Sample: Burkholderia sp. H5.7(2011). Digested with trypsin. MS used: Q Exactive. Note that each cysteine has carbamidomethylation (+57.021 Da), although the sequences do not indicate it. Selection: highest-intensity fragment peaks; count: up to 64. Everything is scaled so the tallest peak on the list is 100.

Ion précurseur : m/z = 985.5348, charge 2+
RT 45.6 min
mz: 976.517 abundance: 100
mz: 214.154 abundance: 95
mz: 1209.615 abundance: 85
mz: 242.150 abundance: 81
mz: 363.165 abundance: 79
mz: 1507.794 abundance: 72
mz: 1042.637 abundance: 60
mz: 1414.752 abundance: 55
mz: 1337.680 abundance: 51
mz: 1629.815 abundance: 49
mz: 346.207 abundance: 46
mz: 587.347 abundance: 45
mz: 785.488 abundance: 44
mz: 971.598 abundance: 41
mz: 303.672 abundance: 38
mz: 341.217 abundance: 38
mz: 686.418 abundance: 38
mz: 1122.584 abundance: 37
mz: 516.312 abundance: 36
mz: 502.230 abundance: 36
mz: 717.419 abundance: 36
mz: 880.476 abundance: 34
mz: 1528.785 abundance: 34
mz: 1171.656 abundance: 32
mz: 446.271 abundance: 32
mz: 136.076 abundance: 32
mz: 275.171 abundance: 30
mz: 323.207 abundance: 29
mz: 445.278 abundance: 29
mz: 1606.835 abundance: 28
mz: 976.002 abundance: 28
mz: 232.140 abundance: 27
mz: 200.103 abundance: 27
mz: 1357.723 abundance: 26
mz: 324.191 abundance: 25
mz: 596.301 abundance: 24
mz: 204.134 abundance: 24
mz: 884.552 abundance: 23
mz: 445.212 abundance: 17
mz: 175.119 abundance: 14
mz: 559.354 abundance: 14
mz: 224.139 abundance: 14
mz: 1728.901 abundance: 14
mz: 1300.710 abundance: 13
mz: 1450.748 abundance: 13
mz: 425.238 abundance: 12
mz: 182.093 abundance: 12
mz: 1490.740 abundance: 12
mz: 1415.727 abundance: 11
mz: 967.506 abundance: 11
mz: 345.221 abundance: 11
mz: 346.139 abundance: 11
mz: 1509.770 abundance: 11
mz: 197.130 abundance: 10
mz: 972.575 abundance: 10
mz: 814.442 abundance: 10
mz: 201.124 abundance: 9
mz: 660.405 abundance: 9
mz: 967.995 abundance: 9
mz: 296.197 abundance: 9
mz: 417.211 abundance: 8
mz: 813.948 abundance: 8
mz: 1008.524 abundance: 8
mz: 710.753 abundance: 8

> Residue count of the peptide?
Its length is 21 residues.

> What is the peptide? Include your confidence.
{"QIVTNGGEEASVVVAAVAAGK": "99%"}

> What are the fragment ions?
internal-VT 201.124
y2 204.134
a2 214.154
b2-18 224.139
b2 242.150
y3 275.171
b3-18 323.207
b3-17 324.191
b3 341.217
y4 346.207
b4-17 425.238
y5 445.278
y6 516.312
y7 587.347
b6-17 596.301
y8 686.418
y9 785.488
y10 884.552
y11 971.598
p-18^2+ 976.517
y12 1042.637
y13 1171.656
y14 1300.710
y15 1357.723
y16 1414.752
b16-18 1507.794
y17 1528.785
b17-18 1606.835
y18 1629.815
y19 1728.901
Further peaks fit a co-eluting peptide: QAYVGLDSDRFGTLTLGR (2+), giving y1 175.119, b2 200.103, y2 232.140, y3 345.221, b3 363.165, y4 446.271, y5 559.354, y6 660.405, y7 717.419, y12 1337.680